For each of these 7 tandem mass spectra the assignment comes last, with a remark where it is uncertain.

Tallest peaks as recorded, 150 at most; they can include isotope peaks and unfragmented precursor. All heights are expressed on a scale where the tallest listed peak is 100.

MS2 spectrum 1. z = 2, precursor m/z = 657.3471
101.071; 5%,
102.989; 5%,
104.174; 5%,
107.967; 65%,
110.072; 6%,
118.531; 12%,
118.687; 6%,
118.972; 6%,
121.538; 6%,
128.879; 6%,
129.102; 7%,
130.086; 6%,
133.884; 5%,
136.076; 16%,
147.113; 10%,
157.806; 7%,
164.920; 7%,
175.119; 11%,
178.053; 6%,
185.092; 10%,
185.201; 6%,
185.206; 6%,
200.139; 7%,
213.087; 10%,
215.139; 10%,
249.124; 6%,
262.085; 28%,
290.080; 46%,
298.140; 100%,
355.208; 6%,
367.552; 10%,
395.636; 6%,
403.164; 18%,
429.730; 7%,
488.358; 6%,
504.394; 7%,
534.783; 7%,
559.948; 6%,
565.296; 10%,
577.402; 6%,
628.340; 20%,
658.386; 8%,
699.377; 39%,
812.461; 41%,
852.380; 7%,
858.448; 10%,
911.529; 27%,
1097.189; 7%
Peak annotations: none
Putative peptide: not identified
Precursor neutral mass: 1312.680 Da

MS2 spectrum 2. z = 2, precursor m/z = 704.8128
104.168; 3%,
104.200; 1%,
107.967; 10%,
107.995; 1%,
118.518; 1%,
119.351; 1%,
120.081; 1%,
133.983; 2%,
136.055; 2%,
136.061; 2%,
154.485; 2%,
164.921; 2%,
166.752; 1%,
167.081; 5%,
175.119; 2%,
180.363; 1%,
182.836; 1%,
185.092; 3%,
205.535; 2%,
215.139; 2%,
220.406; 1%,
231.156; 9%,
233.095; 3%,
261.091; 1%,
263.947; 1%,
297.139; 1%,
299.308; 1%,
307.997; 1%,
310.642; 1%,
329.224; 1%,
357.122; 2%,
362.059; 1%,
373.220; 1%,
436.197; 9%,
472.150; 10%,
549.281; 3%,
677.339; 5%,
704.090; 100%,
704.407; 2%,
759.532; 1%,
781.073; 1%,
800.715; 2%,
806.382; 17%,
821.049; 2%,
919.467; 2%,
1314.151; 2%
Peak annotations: y6+ at 806.382, b4-H2O+ at 472.150, y3+ at 436.197, y5+ at 677.339, a2+ at 233.095, y4+ at 549.281, b3-H2O+ at 357.122, y1+ at 175.119, y7+ at 919.467, b2+ at 261.091
Putative peptide: EMNDIEQIC[Propionamide]SR [75%]
Precursor neutral mass: 1407.611 Da

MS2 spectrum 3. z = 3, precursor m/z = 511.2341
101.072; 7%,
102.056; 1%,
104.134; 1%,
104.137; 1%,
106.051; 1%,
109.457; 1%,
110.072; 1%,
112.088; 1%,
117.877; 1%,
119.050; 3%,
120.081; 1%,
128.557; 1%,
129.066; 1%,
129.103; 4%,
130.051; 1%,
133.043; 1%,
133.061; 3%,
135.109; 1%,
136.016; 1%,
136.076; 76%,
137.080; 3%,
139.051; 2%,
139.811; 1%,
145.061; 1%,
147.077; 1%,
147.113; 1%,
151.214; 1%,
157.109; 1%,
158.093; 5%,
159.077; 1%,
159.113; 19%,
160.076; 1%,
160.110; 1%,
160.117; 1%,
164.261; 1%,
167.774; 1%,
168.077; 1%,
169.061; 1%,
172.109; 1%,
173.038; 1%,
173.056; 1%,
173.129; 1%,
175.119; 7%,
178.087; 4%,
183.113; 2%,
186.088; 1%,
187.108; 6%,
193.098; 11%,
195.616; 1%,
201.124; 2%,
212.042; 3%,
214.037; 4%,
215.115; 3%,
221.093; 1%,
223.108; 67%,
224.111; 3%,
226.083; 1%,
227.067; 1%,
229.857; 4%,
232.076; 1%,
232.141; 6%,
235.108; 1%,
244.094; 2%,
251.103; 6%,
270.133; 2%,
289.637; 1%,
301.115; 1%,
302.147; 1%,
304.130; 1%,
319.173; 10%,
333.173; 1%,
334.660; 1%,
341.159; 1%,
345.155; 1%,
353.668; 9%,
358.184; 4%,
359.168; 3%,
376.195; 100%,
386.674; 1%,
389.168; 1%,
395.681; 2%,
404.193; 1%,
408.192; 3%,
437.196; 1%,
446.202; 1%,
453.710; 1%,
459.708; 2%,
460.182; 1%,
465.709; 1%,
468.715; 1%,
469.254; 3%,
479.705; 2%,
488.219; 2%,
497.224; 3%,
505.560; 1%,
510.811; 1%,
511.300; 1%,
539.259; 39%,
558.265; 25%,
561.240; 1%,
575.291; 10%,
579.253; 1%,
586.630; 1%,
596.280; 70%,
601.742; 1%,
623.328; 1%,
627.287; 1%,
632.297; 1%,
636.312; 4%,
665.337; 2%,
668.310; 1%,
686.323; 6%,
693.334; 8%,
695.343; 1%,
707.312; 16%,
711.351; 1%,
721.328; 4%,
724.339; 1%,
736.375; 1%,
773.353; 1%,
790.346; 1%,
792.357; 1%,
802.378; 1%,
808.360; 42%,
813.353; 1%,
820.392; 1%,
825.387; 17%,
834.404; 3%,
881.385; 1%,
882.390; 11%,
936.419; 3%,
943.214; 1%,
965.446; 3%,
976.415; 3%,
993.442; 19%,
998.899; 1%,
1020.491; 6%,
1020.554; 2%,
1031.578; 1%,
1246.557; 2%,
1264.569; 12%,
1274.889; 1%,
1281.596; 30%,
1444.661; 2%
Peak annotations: y4+ at 376.195, imm. Y at 136.076, y6+ at 596.280, a2+ at 223.108, b8+ at 808.360, y5+ at 539.259, y13+ at 1281.596, b10+ at 993.442, y7-NH3+ at 707.312, y13-NH3+ at 1264.569, internal-GY-CO at 193.098, y3+ at 319.173, y7-H2O++ at 353.668, b7+ at 693.334, y1+ at 175.119, imm. Q at 101.072, b2+ at 251.103, y2+ at 232.141, y1-NH3+ at 158.093, y4-H2O+ at 358.184, b6+ at 636.312, b9+ at 936.419, a10+ at 965.446, b10-NH3+ at 976.415, a2+ M+1 at 224.111, b10++ at 497.224, y4-NH3+ at 359.168, y2-NH3+ at 215.115, imm. Y M+1 at 137.080, internal-DQ at 244.094, y14+ at 1444.661, b8-H2O++ at 395.681, b9-H2O++ at 459.708, b10-H2O++ at 488.219, y5++ at 270.133, a7+ at 665.337, y6-NH3+ at 579.253, b9++ at 468.715, imm. R-NH3 at 112.088, y7+ at 724.339, internal-GY at 221.093, internal-GS at 145.061, y3-NH3+ at 302.147, p-NH3+++ at 505.560, internal-GD at 173.056, b8-H2O+ at 790.346, y1-H2O+ at 157.109, y13-H2O++ at 632.297, internal-GDQ at 301.115, y6-H2O++ at 289.637, internal-QG at 186.088
Putative peptide: SYSR[Dimethyl]GGGDQGYGSGR [85%]
Mass error: -0.4 ppm
Precursor neutral mass: 1530.680 Da

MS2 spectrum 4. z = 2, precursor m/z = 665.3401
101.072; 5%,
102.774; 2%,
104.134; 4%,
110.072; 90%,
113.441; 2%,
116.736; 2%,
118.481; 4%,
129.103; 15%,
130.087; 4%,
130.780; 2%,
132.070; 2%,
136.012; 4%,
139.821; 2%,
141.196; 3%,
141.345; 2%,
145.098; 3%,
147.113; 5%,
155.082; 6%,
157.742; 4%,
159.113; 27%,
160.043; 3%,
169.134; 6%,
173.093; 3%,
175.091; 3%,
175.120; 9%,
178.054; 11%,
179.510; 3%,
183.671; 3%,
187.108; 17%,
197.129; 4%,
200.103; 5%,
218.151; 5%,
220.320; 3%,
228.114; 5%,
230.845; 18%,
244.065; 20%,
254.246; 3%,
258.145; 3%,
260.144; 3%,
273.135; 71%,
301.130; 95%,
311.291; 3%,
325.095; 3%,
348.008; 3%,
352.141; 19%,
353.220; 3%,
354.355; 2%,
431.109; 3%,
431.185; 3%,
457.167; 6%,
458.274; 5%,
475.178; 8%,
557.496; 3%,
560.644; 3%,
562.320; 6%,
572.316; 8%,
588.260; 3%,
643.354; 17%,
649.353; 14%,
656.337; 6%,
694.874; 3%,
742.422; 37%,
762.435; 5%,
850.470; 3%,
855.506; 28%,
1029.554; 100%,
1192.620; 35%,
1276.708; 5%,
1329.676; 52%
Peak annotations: y9+ at 1029.554, b2+ at 301.130, imm. H at 110.072, a2+ at 273.135, p+ at 1329.676, y7+ at 742.422, y10+ at 1192.620, y8+ at 855.506, internal-VS-CO at 159.113, internal-VS at 187.108, y6+ at 643.354, y1+ at 175.120, b3+ at 475.178, y5+ at 572.316, b3-H2O+ at 457.167, internal-PV-CO at 169.134, p-H2O++ at 656.337, y4+ at 458.274, internal-PV at 197.129, b4+ at 588.260
Putative peptide: HYC[Propionamide]IVANPVSR [90%]
Mass error: -0.2 ppm
Precursor neutral mass: 1328.666 Da

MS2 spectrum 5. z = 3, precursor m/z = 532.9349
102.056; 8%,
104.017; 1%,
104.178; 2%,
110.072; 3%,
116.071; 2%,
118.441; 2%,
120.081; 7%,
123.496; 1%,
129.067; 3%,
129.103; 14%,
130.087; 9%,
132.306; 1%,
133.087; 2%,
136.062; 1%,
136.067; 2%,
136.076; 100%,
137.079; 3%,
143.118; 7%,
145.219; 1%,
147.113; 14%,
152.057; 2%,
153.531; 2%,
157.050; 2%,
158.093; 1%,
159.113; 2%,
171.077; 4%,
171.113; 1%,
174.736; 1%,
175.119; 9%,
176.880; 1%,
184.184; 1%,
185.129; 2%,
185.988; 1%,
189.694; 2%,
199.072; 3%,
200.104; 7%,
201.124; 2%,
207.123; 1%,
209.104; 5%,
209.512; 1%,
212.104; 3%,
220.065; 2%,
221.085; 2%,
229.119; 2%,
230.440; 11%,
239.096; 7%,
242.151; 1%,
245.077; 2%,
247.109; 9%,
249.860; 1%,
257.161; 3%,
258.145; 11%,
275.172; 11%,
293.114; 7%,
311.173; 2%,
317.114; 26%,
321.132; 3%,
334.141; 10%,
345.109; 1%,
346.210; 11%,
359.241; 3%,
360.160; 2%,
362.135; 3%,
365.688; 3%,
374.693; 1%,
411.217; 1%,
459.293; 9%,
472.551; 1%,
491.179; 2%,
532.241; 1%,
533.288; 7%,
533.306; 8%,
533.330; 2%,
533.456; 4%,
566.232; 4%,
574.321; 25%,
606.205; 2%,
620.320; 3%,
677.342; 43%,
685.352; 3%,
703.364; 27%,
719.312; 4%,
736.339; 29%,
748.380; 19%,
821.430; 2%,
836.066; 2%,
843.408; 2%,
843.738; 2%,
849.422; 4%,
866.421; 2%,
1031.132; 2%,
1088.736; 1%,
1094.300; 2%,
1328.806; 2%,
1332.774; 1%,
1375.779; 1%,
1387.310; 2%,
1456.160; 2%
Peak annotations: y6+ at 677.342, b7+ at 736.339, y7+ at 748.380, y1+ at 175.119, b2+ at 209.104, b5+ at 566.232, b8+ at 849.422, b7-NH3+ at 719.312, y5+ at 620.320, y7-H2O++ at 365.688, y3+ at 359.241, imm. H at 110.072, a8+ at 821.430, b7-NH3++ at 360.160, internal-GLA at 242.151, y1-NH3+ at 158.093, y7++ at 374.693
Putative peptide: AHNQDLGLAGSC[Propionamide]LAR [75%]
Precursor neutral mass: 1595.783 Da

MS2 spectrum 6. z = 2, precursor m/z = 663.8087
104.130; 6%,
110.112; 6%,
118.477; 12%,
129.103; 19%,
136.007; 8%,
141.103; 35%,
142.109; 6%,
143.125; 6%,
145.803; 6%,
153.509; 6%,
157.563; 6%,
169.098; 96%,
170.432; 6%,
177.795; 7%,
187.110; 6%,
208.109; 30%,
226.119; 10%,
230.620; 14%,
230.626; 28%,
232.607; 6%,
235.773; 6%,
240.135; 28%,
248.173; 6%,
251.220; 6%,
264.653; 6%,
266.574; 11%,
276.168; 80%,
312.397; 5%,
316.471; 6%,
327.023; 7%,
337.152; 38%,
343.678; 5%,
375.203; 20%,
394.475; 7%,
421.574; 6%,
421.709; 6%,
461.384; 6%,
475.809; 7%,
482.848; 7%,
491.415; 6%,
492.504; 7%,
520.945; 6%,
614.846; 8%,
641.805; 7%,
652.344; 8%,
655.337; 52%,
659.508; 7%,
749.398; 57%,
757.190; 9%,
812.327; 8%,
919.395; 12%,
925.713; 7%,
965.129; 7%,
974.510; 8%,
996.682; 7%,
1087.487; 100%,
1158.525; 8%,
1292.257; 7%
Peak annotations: y10+ at 1087.487, b2+ at 169.098, y2+ at 276.168, a2+ at 141.103, b3+ at 240.135, y8+ at 919.395, y11+ at 1158.525
Putative peptide: APAPAEGC[Carbamidomethyl]APD[Methyl]TR [20%]; APAPAE[Methyl]GC[Carbamidomethyl]APDTR [15%]
The site of the modification is ambiguous.
Precursor neutral mass: 1325.603 Da

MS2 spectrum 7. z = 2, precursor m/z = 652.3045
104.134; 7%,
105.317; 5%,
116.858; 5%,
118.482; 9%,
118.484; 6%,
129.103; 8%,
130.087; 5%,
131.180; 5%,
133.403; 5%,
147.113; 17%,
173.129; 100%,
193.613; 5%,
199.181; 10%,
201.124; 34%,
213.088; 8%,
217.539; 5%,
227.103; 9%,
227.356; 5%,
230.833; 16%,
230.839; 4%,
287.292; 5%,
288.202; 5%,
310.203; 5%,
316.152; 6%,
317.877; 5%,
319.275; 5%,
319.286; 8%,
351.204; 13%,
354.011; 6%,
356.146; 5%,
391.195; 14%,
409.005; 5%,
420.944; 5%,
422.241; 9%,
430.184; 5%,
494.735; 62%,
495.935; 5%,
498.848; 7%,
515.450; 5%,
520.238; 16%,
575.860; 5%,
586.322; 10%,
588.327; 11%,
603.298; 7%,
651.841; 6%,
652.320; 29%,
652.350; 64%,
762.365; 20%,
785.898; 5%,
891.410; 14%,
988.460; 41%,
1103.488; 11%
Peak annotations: a2+ at 173.129, y8++ at 494.735, y8+ at 988.460, b2+ at 201.124, y6+ at 762.365, y4+ at 520.238, y7+ at 891.410, y3+ at 391.195, y9+ at 1103.488, internal-PE at 227.103, internal-DP at 213.088, b3+ at 316.152
Putative peptide: SIDPEE[Methyl]VESRE [85%]
Mass error: +0.4 ppm
Precursor neutral mass: 1302.594 Da

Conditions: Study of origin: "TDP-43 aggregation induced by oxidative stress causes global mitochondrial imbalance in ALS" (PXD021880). This sample is of Mus musculus origin. Proteolysis was carried out with trypsin. MS/MS acquired on Q Exactive HF. Peaks come from MaxQuant's processed lists, in which most multiply charged fragments are given as 1+.